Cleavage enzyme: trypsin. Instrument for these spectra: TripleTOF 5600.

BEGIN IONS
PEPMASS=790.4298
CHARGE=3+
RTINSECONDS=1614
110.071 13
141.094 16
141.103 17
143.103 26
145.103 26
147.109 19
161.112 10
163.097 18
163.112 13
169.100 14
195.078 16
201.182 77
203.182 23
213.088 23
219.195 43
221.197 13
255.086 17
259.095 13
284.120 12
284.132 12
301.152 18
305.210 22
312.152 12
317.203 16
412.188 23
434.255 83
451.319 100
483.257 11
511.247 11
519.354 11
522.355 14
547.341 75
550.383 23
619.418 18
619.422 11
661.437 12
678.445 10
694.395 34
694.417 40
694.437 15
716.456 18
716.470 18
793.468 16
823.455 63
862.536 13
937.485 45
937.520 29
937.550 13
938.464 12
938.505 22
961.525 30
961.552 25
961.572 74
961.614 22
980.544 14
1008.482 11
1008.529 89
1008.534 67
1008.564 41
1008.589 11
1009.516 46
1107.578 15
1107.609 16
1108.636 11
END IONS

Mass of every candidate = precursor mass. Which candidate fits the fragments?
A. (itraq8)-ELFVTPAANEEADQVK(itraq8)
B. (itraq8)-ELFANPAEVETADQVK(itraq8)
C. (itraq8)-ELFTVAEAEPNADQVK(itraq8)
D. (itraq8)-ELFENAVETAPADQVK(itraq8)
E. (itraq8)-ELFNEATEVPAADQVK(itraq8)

D ((itraq8)-ELFENAVETAPADQVK(itraq8)).

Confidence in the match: 99%
Annotation: 305.210 [cleaved tag], 434.255 [b_1], 451.319 [y_1], 511.247 [PADQV internal], 519.354 [a_2], 547.341 [b_2], 550.383 [y_2], 678.445 [y_3], 694.417 [b_3], 793.468 [y_4], 823.455 [b_4], 937.485 [b_5], 961.552 [y_6], 1008.529 [b_6], 1107.609 [b_7]